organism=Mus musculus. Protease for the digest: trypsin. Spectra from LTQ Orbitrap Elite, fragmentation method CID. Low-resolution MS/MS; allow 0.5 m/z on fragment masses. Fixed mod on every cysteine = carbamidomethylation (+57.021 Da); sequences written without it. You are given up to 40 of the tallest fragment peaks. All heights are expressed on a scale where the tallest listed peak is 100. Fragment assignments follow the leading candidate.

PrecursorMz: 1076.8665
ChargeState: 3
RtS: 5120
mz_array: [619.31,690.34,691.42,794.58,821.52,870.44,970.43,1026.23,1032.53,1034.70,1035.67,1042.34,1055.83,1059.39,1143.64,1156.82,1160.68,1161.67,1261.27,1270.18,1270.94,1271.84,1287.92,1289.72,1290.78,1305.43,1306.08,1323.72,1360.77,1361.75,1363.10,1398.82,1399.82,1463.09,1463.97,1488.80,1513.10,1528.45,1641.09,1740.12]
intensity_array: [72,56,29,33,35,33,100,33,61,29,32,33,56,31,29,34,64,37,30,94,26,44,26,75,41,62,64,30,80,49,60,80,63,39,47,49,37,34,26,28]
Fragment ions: 619.31 = y5 | 690.34 = y6 | 691.42 = y6 iso1 | 794.58 = y14++ | 870.44 = b15++ | 970.43 = b17++ | 1032.53 = y9 | 1034.70 = b18++ | 1035.67 = y18++ | 1143.64 = y10-NH3 | 1160.68 = y10 | 1161.67 = y10 iso1 | 1271.84 = b11 | 1289.72 = y11 | 1290.78 = y11 iso1 | 1305.43 = b23++ | 1360.77 = y12 | 1361.75 = y12 iso1 | 1363.10 = b24++ | 1463.09 = b26++ | 1488.80 = y13 | 1513.10 = b13 | 1641.09 = b14 | 1740.12 = b15
Best match: MVSLLQEKNDLQLQVQAEQDNLADAEER picked at isotope +1
Posterior probability: 0.30
Other candidates: MVSLLQEKN(+0.98)DLQLQVQAEQDNLADAEER, probability 0.25; MVSLLQ(+0.98)EKNDLQLQVQAEQDNLADAEER, probability 0.10; MVSLLQEKNDLQ(+0.98)LQVQAEQDNLADAEER, probability 0.10; something else, probability 0.25
Neutral mass: 3227.578 Da (M+1 peak)